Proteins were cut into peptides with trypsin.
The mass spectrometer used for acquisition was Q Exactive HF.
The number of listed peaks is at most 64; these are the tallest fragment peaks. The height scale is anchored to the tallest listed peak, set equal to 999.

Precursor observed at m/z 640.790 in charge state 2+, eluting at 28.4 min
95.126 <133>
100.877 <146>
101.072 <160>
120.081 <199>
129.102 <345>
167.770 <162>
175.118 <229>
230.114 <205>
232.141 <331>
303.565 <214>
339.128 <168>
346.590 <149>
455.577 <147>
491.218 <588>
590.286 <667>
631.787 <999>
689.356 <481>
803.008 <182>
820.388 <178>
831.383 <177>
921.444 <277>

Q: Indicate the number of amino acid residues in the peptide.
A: The peptide has 12 residues.

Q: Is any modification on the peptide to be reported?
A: Yes, it is modified: propionamide on C3.

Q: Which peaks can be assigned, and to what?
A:
175.12 → y1
232.14 → y2
491.22 → y5
590.29 → y6
689.36 → y7
820.39 → y8
921.44 → y9
101.07 → a1
631.79 → precursor-H2O++

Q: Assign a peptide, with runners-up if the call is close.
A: QGC(pam)TMVVGSDGR
P(correct): 0.99